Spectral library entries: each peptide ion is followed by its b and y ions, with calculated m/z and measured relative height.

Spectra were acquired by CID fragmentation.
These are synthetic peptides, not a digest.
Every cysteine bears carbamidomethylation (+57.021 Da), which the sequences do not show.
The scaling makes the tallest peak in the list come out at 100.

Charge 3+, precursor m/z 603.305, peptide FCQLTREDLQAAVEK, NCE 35
188.1155 1 y3²⁺
223.6341 1 y4²⁺
259.1526 1 y5²⁺
276.1554 2 y2
308.1064 13 b2
323.1819 1 y6²⁺
375.2238 3 y3
379.7240 1 y7²⁺
403.7025 3 b6²⁺
436.1649 5 b3
437.2375 1 y8²⁺
446.2609 4 y4
468.2238 3 b7²⁺
517.2980 10 y5
525.7373 14 b8²⁺
549.2490 7 b4
579.8093 8 y10²⁺
582.2793 12 b9²⁺
630.3331 17 y11²⁺
645.3566 10 y6
646.3086 8 b10²⁺
650.2966 1 b5
681.8271 6 b11²⁺
686.8752 15 y12²⁺
717.3457 13 b12²⁺
750.9045 100 y13²⁺
758.4407 5 y7
766.8799 3 b13²⁺
806.3978 1 b6
830.9198 16 y14²⁺
831.4012 16 b14²⁺
873.4677 2 y8
935.4404 1 b7
1002.5102 2 y9
1050.4673 3 b8
1163.5514 1 b9
1291.6100 1 b10
1362.6471 1 b11
1433.6842 1 b12
1532.7526 1 b13

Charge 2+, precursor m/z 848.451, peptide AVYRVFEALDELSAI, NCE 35
290.1711 8 y3
334.1761 1 b3
403.2551 6 y4
433.2320 1 b7²⁺
490.2773 4 b4
525.2925 5 b9²⁺
532.2977 6 y5
582.8060 5 b10²⁺
589.3456 8 b5
647.3246 62 y6
647.3273 62 b11²⁺
681.8668 16 y12²⁺
703.8694 52 b12²⁺
736.4141 24 b6
747.3854 69 b13²⁺
760.4087 23 y7
763.3985 5 y13²⁺
782.9039 41 b14²⁺
831.4458 17 y8
865.4567 33 b7
936.4938 28 b8
960.4884 11 y9
1049.5779 100 b9
1107.5569 5 y10
1164.6047 16 b10
1206.6252 2 y11
1293.6473 33 b11
1362.7263 2 y12
1406.7314 51 b12
1493.7634 5 b13
1525.7897 1 y13
1564.8005 1 b14

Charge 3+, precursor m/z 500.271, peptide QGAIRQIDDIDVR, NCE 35
175.1190 3 y1
186.0873 1 b2
195.1108 1 y3²⁺
263.6584 1 b5²⁺
274.1874 100 y2
309.1663 1 y5²⁺
327.6877 1 b6²⁺
366.6798 2 y6²⁺
370.2085 4 b4
389.2143 14 y3
441.7432 1 b8²⁺
502.2984 5 y4
526.3096 3 b5
555.7988 1 b10²⁺
617.3253 15 y5
654.3682 2 b6
657.3622 7 y11²⁺
662.8464 1 b12²⁺
685.8730 3 y12²⁺
732.3522 23 y6
767.4523 1 b7
845.4363 1 y7
882.4792 1 b8
973.4949 1 y8
997.5061 1 b9
1110.5902 1 b10
1242.6801 1 y10

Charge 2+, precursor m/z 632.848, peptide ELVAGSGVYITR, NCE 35
243.1339 23 b2
276.1666 20 y2
342.2024 21 b3
389.2507 24 y3
398.2216 1 y7²⁺
413.2395 15 b4
462.2509 6 y9²⁺
470.2609 6 b5
511.7851 30 y10²⁺
552.3140 71 y4
557.2930 11 b6
568.3271 2 y11²⁺
651.3824 13 y5
708.4039 58 y6
713.3828 13 b8
795.4359 34 y7
852.4574 100 y8
876.4462 5 b9
923.4945 90 y9
989.5302 7 b10
1022.5629 23 y10
1090.5779 2 b11
1135.6470 1 y11

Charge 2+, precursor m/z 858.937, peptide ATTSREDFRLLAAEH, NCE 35
274.1397 1 b3
285.1194 1 y2
356.1565 1 y3
381.1748 1 b7²⁺
405.2350 1 y7²⁺
427.1936 2 y4
478.7693 1 y8²⁺
517.2729 3 b5
536.2827 1 y9²⁺
540.2776 2 y5
589.3016 2 b10²⁺
645.8437 7 b11²⁺
646.3155 7 b6
653.3617 2 y6
678.8546 1 y11²⁺
681.3622 6 b12²⁺
716.8808 13 b13²⁺
722.3706 4 y12²⁺
761.3424 100 b7
772.8944 5 y13²⁺
781.4021 76 b14²⁺
809.4628 4 y7
823.4183 4 y14²⁺
908.4108 2 b8
956.5312 80 y8
1064.5120 2 b9
1071.5582 5 y9
1177.5961 1 b10
1200.6007 2 y10
1290.6801 1 b11
1356.7019 1 y11
1361.7172 1 b12
1432.7543 1 b13
1443.7339 1 y12
1544.7816 5 y13
1561.7969 2 b14

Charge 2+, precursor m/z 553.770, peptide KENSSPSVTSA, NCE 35
177.0870 21 y2
258.1448 1 b2
278.1347 38 y3
322.1559 1 b6²⁺
372.1878 4 b3
377.2031 3 y4
415.2061 2 b8²⁺
459.2198 16 b4
464.2351 3 y5
465.7300 26 b9²⁺
509.2460 47 b10²⁺
546.2518 58 b5
561.2878 46 y6
643.3046 3 b6
648.3199 13 y7
730.3366 9 b7
735.3519 4 y8
829.4050 100 b8
849.3948 2 y9
930.4527 76 b9
978.4374 1 y10
1017.4847 1 b10

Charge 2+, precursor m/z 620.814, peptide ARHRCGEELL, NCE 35
228.1455 12 b2
245.1860 12 y2
341.1717 3 b5²⁺
365.2044 4 b3
369.6825 4 b6²⁺
434.2038 59 b7²⁺
498.7250 80 b8²⁺
503.2711 22 y4
507.2453 24 y8²⁺
521.3055 13 b4
555.2671 100 b9²⁺
560.2926 9 y5
585.2958 31 y9²⁺
720.3232 3 y6
738.3577 5 b6
867.4002 2 b7
876.4244 3 y7
996.4428 6 b8
1013.4833 20 y8
1109.5269 4 b9

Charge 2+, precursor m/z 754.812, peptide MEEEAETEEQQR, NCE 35
261.0904 15 b2
303.1775 13 y2
390.1329 9 b3
431.2361 28 y3
519.1755 30 b4
560.2493 64 y9²⁺
560.2787 64 y4
590.2126 31 b5
624.7706 39 y10²⁺
689.2919 49 y11²⁺
689.3213 49 y5
719.2552 71 b6
790.3690 100 y6
820.3029 22 b7
919.4116 100 y7
949.3455 42 b8
990.4487 44 y8
1078.3881 15 b9
1119.4912 15 y9
1206.4467 12 b10
1248.5338 10 y10
1334.5052 11 b11
1377.5764 3 y11

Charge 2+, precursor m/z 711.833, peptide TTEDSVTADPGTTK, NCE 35
203.1026 1 b2
248.1605 4 y2
332.1452 2 b3
349.2082 2 y3
395.7007 1 y8²⁺
406.2296 1 y4
445.2349 1 y9²⁺
447.1722 5 b4
503.2824 85 y5
534.2042 5 b5
546.2644 1 y11²⁺
610.7857 11 y12²⁺
618.3093 54 y6
633.2726 26 b6
661.3095 2 y13²⁺
689.3464 36 y7
734.3203 6 b7
790.3941 100 y8
805.3574 17 b8
889.4625 17 y9
920.3843 54 b9
976.4946 13 y10
1017.4371 1 b10
1074.4586 3 b11
1091.5215 12 y11
1175.5062 9 b12
1220.5641 8 y12
1276.5540 4 b13
1321.6118 1 y13

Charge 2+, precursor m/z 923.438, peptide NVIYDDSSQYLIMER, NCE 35
304.1616 9 y2
327.2027 28 b3
435.2020 100 y3
476.7497 1 y7²⁺
490.2660 9 b4
520.2657 3 y8²⁺
548.2861 69 y4
605.2930 7 b5
621.2952 2 y10²⁺
661.3702 31 y5
678.8087 6 y11²⁺
720.3199 8 b6
760.3403 12 y12²⁺
807.3519 17 b7
816.8823 88 y13²⁺
824.4335 43 y6
866.4166 5 y14²⁺
894.3840 9 b8
952.4921 16 y7
1022.4425 20 b9
1039.5240 22 y8
1126.5562 21 y9
1185.5059 21 b10
1241.5830 22 y10
1298.5900 43 b11
1356.6100 46 y11
1411.6740 77 b12
1519.6733 67 y12
1542.7145 13 b13
1632.7574 20 y13
1671.7571 9 b14

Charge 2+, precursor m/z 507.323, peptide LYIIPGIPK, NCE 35
147.1128 1 y1
244.1656 9 y2
256.1656 1 y5²⁺
277.1547 38 b2
312.7076 1 y6²⁺
357.2496 1 y3
369.2496 2 y7²⁺
390.2387 22 b3
414.2711 1 y4
450.7813 3 y8²⁺
503.3228 1 b4
511.3239 1 y5
600.3755 1 b5
624.4079 27 y6
657.3970 1 b6
737.4920 100 y7
770.4811 8 b7
867.5339 1 b8
900.5553 3 y8

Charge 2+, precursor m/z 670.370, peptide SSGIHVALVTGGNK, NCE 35
232.0928 4 b3
261.1557 3 y2
318.1772 3 y3
345.1768 3 b4
375.1987 12 y4
380.2216 1 y8²⁺
383.2163 2 b8²⁺
432.7505 1 b9²⁺
476.2463 30 y5
482.2358 24 b5
483.2744 7 b10²⁺
498.2853 50 y10²⁺
575.3148 20 y6
581.3042 52 b6
583.3380 20 y12²⁺
597.3173 5 b13²⁺
652.3413 100 b7
688.3988 20 y7
759.4359 92 y8
765.4254 23 b8
858.5043 53 y9
864.4938 30 b9
965.5414 10 b10
995.5632 47 y10
1022.5629 2 b11
1079.5844 5 b12
1108.6473 1 y11
1165.6688 3 y12
1193.6273 7 b13

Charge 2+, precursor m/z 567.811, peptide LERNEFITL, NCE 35
233.1496 49 y2
243.1339 1 b2
321.6639 1 b5²⁺
346.2336 4 y3
395.1981 1 b6²⁺
399.2350 2 b3
446.7480 1 y7²⁺
451.7402 9 b7²⁺
493.3021 45 y4
502.2640 62 b8²⁺
511.2693 1 y8²⁺
513.2780 1 b4
622.3447 1 y5
642.3206 6 b5
736.3876 1 y6
789.3890 13 b6
892.4887 3 y7
902.4730 100 b7
1003.5208 7 b8
1021.5313 1 y8